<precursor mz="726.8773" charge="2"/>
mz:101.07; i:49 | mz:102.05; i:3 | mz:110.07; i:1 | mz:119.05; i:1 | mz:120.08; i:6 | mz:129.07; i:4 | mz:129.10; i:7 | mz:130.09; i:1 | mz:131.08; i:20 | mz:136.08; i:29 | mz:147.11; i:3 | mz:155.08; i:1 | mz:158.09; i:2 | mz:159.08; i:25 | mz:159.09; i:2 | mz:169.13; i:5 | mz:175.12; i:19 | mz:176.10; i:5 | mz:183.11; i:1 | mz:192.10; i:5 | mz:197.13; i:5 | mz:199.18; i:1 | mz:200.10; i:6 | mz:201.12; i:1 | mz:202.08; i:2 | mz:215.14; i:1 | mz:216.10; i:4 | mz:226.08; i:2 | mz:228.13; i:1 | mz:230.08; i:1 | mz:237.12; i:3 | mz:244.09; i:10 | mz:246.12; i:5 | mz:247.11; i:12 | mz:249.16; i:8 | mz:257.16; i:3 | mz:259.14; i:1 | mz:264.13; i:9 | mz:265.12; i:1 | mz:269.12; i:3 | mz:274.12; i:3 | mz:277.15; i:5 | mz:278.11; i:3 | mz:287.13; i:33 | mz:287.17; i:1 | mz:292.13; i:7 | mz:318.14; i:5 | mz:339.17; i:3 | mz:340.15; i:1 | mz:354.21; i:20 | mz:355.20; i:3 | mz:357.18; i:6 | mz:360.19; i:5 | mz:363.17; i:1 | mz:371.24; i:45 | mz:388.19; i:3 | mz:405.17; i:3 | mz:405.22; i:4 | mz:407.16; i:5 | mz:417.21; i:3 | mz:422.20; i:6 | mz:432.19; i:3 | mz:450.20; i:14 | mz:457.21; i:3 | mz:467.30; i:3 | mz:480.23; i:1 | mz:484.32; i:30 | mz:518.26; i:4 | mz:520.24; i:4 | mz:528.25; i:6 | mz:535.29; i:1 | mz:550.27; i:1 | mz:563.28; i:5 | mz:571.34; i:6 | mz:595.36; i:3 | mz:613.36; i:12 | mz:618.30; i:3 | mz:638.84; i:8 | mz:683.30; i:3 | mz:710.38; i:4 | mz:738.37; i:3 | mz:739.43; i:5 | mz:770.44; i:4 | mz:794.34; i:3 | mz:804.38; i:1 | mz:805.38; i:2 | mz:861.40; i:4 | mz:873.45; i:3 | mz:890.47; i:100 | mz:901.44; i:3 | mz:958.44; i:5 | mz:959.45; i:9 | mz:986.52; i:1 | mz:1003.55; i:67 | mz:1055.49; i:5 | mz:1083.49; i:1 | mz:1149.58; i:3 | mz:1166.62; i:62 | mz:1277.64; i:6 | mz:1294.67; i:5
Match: SAQYLYNELPVR
Match confidence: 0.99
Modifications: none | Mass error: -0.6 ppm | Matched intensity: 80% | Bonds covered: 8 of 11 | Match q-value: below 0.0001 | Neutral mass: 1451.740 Da | Residues whose order the peaks leave open: S1-A2, Y6-N7, P10-V11
Assigned peaks: 175.12 (y1 +R) | 371.24 (y3 +PV) | 484.32 (y4 +L) | 613.36 (y5 +E) | 890.47 (y7 +YN) | 1003.55 (y8 +L) | 1166.62 (y9 +Y) | 1294.67 (y10 +Q) | 159.08 (b2 +SA) | 287.13 (b3 +Q) | 450.20 (b4 +Y) | 563.28 (b5 +L) | 158.09 (y1-NH3) | 257.16 (y2-NH3) | 354.21 (y3-NH3) | 467.30 (y4-NH3) | 595.36 (y5-H2O) | 710.38 (y6-NH3) | 355.20 (y6-H2O 2+) | 873.45 (y7-NH3) | 986.52 (y8-NH3) | 1149.58 (y9-NH3) | 1277.64 (y10-NH3) | 638.84 (y10-H2O 2+) | 269.12 (b3-H2O) | 432.19 (b4-H2O) | 131.08 (a2) | 259.14 (a3) | 422.20 (a4) | 535.29 (a5) | 169.13 (internal PV-CO) | 197.13 (internal PV) | 200.10 (internal AQ) | 216.10 (internal NE-CO) | 226.08 (internal NE-H2O) | 244.09 (internal NE) | 249.16 (internal YL-CO) | 264.13 (internal QY-CO) | 277.15 (internal YL) | 278.11 (internal YN) | 292.13 (internal QY) | 339.17 (internal NEL-H2O) | 357.18 (internal NEL) | 363.17 (internal AQY) | 407.16 (internal YNE) | 520.24 (internal LYNE) | 101.07 (immonium Q) | 102.05 (immonium E) | 136.08 (immonium Y)

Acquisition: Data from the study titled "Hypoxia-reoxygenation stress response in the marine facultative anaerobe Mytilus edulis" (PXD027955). Organism(s): Mytilus edulis. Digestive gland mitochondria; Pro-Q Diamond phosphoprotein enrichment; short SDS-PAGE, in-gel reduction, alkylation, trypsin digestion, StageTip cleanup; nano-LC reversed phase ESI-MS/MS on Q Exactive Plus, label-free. Conditions of this sample: material: digestive gland mitochondria; extract: phosphoprotein enrichment; treatment: normoxic control. Digestion protease: trypsin.